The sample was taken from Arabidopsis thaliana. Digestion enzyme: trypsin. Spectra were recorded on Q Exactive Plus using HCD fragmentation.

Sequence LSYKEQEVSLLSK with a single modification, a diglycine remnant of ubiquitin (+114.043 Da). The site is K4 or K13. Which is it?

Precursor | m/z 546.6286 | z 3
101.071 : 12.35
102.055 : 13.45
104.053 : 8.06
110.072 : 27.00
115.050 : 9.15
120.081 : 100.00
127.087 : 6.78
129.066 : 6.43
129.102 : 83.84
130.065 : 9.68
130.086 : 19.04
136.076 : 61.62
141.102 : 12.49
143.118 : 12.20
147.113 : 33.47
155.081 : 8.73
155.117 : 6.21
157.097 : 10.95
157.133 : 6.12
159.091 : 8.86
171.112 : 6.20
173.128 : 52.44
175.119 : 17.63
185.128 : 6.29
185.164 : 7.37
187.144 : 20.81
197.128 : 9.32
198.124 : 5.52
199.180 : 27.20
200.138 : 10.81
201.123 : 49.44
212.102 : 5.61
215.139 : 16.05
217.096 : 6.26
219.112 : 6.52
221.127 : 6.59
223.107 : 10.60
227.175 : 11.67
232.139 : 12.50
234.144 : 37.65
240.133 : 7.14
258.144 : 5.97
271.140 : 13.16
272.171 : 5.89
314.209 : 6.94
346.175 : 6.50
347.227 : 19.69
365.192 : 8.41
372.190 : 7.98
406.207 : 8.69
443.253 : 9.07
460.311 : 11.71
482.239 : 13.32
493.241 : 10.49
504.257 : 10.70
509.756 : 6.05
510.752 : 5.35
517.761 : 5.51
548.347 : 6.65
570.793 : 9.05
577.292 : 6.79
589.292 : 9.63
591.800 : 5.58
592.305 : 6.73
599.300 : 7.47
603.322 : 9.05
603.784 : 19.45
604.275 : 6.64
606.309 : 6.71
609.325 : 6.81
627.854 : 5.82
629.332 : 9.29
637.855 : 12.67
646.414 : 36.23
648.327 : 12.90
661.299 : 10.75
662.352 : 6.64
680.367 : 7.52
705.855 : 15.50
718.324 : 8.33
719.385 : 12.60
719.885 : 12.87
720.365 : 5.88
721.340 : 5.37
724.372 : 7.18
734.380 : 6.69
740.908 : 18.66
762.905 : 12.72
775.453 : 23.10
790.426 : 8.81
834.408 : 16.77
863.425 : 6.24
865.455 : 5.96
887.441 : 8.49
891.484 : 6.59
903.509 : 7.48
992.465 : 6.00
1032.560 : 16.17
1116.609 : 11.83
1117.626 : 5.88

The site is K4, and the peptide is written LSYK[GG]EQEVSLLSK. The observation of y1 at 147.113, y2 at 234.144 and y6 at 646.414 is consistent with K4 and inconsistent with K13.

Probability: 99%
Identified fragments:
immonium Q: 101.071
immonium E: 102.055
y1-H2O: 129.102
y1-NH3: 130.086
immonium Y: 136.076
y1: 147.113
a2: 173.128
b2: 201.123
y2: 234.144
SLL internal: 314.209
b3-H2O: 346.175
y3: 347.227
y8-H2O++: 443.253
y4: 460.311
SYK[GG] internal: 493.241
b4-NH3: 589.292
y10-NH3++: 629.332
y10++: 637.855
y6: 646.414
y11++: 719.385
y11++ iso1: 719.885
y12++: 762.905
y7: 775.453
b6: 863.425
y8: 903.509
b7: 992.465
y9: 1032.560